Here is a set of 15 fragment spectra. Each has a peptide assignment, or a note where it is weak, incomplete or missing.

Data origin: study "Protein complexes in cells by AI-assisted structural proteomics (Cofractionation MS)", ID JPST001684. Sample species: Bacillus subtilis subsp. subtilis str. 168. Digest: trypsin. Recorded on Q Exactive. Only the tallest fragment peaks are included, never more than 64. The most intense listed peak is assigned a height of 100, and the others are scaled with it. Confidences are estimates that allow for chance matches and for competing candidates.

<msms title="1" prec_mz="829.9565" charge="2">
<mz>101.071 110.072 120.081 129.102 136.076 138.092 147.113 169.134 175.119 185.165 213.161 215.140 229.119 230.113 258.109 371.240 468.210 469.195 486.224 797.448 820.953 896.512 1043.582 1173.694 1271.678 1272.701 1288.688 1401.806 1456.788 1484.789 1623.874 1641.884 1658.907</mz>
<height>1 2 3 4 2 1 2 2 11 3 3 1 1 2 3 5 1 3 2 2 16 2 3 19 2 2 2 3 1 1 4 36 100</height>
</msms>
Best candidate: QELDLFVC[+71.0371]LRPVR
Reliability: good, 90%
Close rivals: -
Marked peaks: [(1658.907, "p"), (1173.694, "y9"), (820.953, "p-H2O(2+)"), (175.119, "y1"), (371.240, "y3"), (1401.806, "y11"), (258.109, "b2"), (1043.582, "y8-NH3"), (469.195, "b4-NH3"), (120.081, "imm(F)"), (797.448, "y6-NH3"), (896.512, "y7-NH3"), (230.113, "a2"), (1288.688, "b10"), (486.224, "b4"), (1271.678, "y10-NH3"), (468.210, "b4-H2O"), (101.071, "a1"), (1484.789, "b12")]

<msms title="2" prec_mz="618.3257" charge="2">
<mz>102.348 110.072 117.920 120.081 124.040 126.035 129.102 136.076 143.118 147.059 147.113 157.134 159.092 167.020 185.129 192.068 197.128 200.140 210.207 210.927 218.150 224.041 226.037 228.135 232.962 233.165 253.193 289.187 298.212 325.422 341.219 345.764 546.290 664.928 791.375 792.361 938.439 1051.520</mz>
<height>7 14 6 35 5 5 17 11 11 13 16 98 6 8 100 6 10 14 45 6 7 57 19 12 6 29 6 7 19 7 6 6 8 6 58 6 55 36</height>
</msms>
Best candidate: ALLFC[+71.0371]AQEAAK
Reliability: good, 90%
Close rivals: -
Marked peaks: [(185.129, "b2"), (157.134, "a2"), (791.375, "y7"), (938.439, "y8"), (1051.520, "y9"), (120.081, "imm(F)"), (298.212, "b3"), (129.102, "y1-H2O"), (147.113, "y1"), (200.140, "y2-H2O"), (546.290, "y5"), (289.187, "y3"), (218.150, "y2")]

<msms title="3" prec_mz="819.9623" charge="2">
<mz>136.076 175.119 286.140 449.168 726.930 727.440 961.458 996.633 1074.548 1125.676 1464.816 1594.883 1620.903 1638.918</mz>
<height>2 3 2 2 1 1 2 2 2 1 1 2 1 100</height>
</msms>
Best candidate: GEVVEELRLTPVAAR
Reliability: good, 90%
Close rivals: -
Mods: none
Marked peaks: [(1638.918, "p"), (175.119, "y1"), (286.140, "b3"), (996.633, "y9"), (1125.676, "y10"), (726.930, "y13(2+)"), (1464.816, "b14")]

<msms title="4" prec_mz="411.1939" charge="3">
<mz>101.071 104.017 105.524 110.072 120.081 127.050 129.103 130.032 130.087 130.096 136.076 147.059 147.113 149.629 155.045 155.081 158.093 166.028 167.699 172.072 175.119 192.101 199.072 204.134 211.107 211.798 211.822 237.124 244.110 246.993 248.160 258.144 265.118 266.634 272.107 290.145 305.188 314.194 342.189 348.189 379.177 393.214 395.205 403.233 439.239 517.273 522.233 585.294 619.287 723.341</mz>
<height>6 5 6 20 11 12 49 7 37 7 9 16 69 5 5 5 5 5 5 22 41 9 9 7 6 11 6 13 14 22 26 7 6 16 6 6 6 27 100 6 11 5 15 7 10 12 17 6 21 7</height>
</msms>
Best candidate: RNAPC[+71.0371]PC[+71.0371]GSGK
Reliability: good, 90%
Close rivals: -
Marked peaks: [(342.189, "b3"), (147.113, "y1"), (129.103, "y1-H2O"), (130.087, "y1-NH3"), (314.194, "a3"), (619.287, "y6"), (522.233, "y5"), (439.239, "b4"), (204.134, "y2"), (348.189, "y4")]

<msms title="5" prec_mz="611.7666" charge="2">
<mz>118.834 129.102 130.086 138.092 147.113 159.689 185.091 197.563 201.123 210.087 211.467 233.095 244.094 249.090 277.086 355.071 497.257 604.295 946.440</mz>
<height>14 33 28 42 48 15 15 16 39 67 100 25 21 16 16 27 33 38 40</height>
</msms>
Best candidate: M[Oxidation]EDQVDENVK
Reliability: good, 90%
Close rivals: -
Mods: oxidation on M1
Marked peaks: [(147.113, "y1"), (946.440, "y8"), (604.295, "y5"), (129.102, "y1-H2O"), (130.086, "y1-NH3"), (249.090, "a2"), (277.086, "b2")]

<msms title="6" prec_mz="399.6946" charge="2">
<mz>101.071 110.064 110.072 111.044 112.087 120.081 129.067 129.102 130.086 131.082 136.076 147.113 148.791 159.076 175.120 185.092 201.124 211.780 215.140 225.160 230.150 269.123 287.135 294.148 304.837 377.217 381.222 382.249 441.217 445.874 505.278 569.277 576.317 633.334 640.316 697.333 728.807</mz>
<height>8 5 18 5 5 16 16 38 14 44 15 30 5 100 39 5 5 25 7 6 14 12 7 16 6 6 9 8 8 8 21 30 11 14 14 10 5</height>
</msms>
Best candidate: TGAGAFM[Oxidation]K
Reliability: firm, 99%
Close rivals: -
Mods: oxidation on M7
Marked peaks: [(159.076, "b2"), (131.082, "a2"), (129.102, "y1-H2O"), (569.277, "y5"), (147.113, "y1"), (505.278, "y5-CH4SO"), (129.067, "internal GA"), (120.081, "imm(F)"), (294.148, "y2"), (130.086, "y1-NH3"), (633.334, "y7-CH4SO"), (230.150, "y2-CH4SO"), (640.316, "y6"), (269.123, "b4-H2O"), (576.317, "y6-CH4SO"), (697.333, "y7"), (101.071, "internal GA-CO"), (441.217, "y3"), (287.135, "b4"), (377.217, "y3-CH4SO")]

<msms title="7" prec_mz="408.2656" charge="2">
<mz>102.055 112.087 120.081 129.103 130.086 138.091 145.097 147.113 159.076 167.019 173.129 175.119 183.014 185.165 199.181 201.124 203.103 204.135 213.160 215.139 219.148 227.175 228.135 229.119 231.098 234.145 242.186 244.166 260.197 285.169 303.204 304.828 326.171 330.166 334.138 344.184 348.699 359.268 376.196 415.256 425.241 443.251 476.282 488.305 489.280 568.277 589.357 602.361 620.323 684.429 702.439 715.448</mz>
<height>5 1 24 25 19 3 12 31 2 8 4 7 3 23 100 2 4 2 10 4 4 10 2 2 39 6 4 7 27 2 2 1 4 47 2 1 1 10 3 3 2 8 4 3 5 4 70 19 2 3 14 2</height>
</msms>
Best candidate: LITEVIK
Reliability: firm, 99%
Close rivals: -
Mods: none
Marked peaks: [(199.181, "a2"), (589.357, "y5"), (330.166, "internal TEV"), (231.098, "internal TE"), (147.113, "y1"), (260.197, "y2"), (129.103, "y1-H2O"), (185.165, "internal VI-CO"), (130.086, "y1-NH3"), (702.439, "y6"), (359.268, "y3"), (227.175, "b2"), (213.160, "internal VI"), (443.251, "internal ITEV"), (102.055, "imm(E)"), (242.186, "y2-H2O"), (326.171, "internal ITE-H2O"), (203.103, "internal TE-CO"), (215.139, "internal IT"), (684.429, "y6-H2O"), (488.305, "y4"), (201.124, "internal EV-CO"), (229.119, "internal EV"), (344.184, "internal ITE")]

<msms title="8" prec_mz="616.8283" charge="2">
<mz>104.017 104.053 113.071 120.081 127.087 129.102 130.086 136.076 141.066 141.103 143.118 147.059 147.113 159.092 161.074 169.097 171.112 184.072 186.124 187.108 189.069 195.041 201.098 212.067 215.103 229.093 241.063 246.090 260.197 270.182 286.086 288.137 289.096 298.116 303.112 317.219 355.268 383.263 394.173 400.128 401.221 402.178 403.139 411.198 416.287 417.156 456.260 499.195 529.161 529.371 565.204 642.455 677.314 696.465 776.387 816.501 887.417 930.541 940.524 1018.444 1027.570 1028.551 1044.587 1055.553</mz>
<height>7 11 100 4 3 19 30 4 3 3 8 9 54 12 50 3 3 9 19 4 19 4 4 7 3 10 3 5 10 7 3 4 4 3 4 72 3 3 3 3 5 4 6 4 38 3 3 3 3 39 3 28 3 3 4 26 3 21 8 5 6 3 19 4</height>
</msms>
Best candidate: GMNNC[+71.0371]ILVGIK
Reliability: good, 90%
Close rivals: -
Marked peaks: [(317.219, "y3"), (147.113, "y1"), (161.074, "a2"), (529.371, "y5"), (416.287, "y4"), (130.086, "y1-NH3"), (642.455, "y6"), (816.501, "y7"), (930.541, "y8"), (1044.587, "y9"), (189.069, "b2"), (129.102, "y1-H2O"), (104.053, "imm(M)"), (260.197, "y2"), (229.093, "internal NN"), (143.118, "internal GI-CO"), (270.182, "internal LVG"), (403.139, "internal NNC[+71.0371]"), (1027.570, "y9-NH3"), (401.221, "internal C[+71.0371]IL"), (246.090, "internal MN"), (289.096, "internal NC[+71.0371]"), (201.098, "internal NN-CO"), (303.112, "b3"), (288.137, "internal C[+71.0371]I"), (402.178, "internal NC[+71.0371]I"), (286.086, "b3-NH3"), (417.156, "b4"), (171.112, "internal GI"), (383.263, "internal ILVG"), (400.128, "b4-NH3")]

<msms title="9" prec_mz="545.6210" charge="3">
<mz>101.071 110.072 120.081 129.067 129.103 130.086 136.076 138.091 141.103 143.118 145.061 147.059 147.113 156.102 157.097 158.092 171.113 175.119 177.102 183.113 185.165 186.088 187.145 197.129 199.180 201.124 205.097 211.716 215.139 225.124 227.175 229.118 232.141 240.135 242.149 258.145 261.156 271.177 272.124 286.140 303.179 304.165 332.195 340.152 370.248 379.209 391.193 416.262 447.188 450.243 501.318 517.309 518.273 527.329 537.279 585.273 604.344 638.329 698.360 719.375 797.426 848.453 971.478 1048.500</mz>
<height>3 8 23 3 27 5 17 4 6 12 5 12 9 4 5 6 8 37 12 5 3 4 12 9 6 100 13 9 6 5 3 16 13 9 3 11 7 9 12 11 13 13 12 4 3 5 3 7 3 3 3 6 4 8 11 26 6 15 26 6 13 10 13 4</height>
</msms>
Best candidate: GFVLGISGGQDSTLAGR
Reliability: firm, 99%
Close rivals: -
Mods: none
Marked peaks: [(175.119, "y1"), (120.081, "imm(F)"), (232.141, "y2"), (205.097, "b2"), (304.165, "b3"), (303.179, "y3"), (177.102, "a2"), (258.145, "internal GIS"), (240.135, "internal GIS-H2O"), (416.262, "y4"), (604.344, "y6"), (517.309, "y5"), (158.092, "y1-NH3"), (719.375, "y7"), (1048.500, "y11"), (101.071, "imm(Q)"), (242.149, "internal LAG")]

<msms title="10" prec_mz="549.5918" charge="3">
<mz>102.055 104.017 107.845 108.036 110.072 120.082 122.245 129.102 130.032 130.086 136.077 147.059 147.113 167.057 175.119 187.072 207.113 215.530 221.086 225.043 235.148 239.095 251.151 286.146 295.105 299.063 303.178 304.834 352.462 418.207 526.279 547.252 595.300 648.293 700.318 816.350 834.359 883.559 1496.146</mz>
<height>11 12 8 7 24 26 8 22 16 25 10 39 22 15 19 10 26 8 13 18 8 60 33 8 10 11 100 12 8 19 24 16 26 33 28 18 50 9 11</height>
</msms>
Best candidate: IHFQC[+71.0371]IGETEDQR
Reliability: good, 90%
Close rivals: -
Marked peaks: [(303.178, "y2"), (834.359, "y7"), (251.151, "b2"), (648.293, "y5"), (700.318, "b5"), (120.082, "imm(F)"), (526.279, "b4"), (110.072, "imm(H)"), (418.207, "y3"), (175.119, "y1"), (816.350, "y7-H2O"), (547.252, "y4"), (102.055, "imm(E)"), (187.072, "internal GE")]

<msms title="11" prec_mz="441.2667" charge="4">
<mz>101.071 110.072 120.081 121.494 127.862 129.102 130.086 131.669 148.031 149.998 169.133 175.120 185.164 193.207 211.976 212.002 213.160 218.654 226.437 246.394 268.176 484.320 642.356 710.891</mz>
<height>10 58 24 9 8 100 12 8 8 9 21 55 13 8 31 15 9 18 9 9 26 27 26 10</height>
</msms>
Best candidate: KRPVSQTVRPEPIVR
Reliability: tentative, 60%
Close rivals: -
Marked peaks: [(175.120, "y1"), (484.320, "y4"), (268.176, "b2-NH3"), (101.071, "imm(Q)")]

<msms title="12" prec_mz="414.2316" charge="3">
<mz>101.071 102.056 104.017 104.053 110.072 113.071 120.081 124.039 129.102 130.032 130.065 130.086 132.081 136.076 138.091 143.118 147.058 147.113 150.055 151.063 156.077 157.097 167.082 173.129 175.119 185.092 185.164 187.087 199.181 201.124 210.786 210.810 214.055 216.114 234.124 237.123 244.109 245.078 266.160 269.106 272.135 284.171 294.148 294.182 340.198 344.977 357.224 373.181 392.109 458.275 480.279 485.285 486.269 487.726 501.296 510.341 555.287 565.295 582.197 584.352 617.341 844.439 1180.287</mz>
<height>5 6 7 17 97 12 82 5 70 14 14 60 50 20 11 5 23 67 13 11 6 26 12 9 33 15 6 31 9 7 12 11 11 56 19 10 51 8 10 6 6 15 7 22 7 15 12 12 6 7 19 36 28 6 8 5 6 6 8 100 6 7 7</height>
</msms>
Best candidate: DRTIC[+71.0371]ALIHK
Reliability: good, 90%
Close rivals: -
Marked peaks: [(110.072, "imm(H)"), (129.102, "y1-H2O"), (147.113, "y1"), (130.086, "y1-NH3"), (485.285, "y8(2+)"), (486.269, "b4"), (284.171, "y2"), (373.181, "b3"), (266.160, "y2-H2O"), (458.275, "a4"), (844.439, "b7"), (272.135, "b2"), (510.341, "y4")]

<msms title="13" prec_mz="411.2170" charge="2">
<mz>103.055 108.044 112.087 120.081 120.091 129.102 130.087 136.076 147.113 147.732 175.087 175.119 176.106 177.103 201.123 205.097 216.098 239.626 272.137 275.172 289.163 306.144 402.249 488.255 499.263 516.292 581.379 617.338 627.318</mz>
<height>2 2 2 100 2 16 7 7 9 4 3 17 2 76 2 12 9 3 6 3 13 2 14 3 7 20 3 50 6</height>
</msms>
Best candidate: GFTNINR
Reliability: firm, 99%
Close rivals: -
Mods: none
Marked peaks: [(120.081, "imm(F)"), (177.103, "a2"), (617.338, "y5"), (516.292, "y4"), (175.119, "y1"), (402.249, "y3"), (289.163, "y2"), (205.097, "b2"), (216.098, "internal TN"), (499.263, "y4-NH3"), (272.137, "y2-NH3"), (306.144, "b3"), (112.087, "imm(R-NH3)")]

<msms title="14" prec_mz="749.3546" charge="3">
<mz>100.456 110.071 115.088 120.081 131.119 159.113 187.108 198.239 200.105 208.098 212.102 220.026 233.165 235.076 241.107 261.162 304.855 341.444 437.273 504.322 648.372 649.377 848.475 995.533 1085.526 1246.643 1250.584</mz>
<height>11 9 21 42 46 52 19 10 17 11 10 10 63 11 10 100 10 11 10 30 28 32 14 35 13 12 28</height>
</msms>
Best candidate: SVM[Oxidation]SYIDAINLAMKEEMER
Reliability: tentative, 45%
Close rivals: SVMSYIDAINLAM[Oxidation]KEEMER, speculative, 10%
The doubt is over which residue is modified.
Marked peaks under the best match: [(159.113, "a2"), (1250.584, "y10"), (187.108, "b2")]

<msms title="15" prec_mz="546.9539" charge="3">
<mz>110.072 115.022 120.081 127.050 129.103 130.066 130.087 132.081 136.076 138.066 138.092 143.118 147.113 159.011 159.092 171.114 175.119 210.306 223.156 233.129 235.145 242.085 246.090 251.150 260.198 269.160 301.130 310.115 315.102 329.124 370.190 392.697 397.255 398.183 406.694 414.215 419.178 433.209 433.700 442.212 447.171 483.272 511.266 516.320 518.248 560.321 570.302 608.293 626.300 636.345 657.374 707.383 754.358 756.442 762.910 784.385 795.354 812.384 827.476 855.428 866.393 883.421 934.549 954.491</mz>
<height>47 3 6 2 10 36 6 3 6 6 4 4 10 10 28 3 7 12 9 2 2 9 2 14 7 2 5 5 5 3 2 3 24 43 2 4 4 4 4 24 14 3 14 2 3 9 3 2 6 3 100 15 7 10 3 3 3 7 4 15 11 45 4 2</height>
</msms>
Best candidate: NGNRPSWAVPYHIK
Reliability: firm, 99%
Close rivals: -
Mods: none
Marked peaks: [(657.374, "y5"), (110.072, "imm(H)"), (883.421, "b8"), (398.183, "b7-NH3(2+)"), (159.092, "imm(W)"), (442.212, "b4"), (397.255, "y3"), (855.428, "a8"), (511.266, "internal PYHI"), (251.150, "internal HI"), (866.393, "b8-NH3"), (147.113, "y1"), (129.103, "y1-H2O"), (756.442, "y6"), (223.156, "internal HI-CO"), (560.321, "y4"), (812.384, "b7"), (260.198, "y2"), (136.076, "imm(Y)"), (130.087, "y1-NH3"), (626.300, "b6"), (301.130, "internal YH"), (143.118, "internal AV-CO"), (414.215, "internal YHI"), (827.476, "y7"), (433.209, "b8-H2O(2+)"), (433.700, "b8-NH3(2+)"), (795.354, "b7-NH3"), (784.385, "a7"), (171.114, "internal AV"), (762.910, "y13(2+)"), (406.694, "b7(2+)"), (608.293, "b6-H2O")]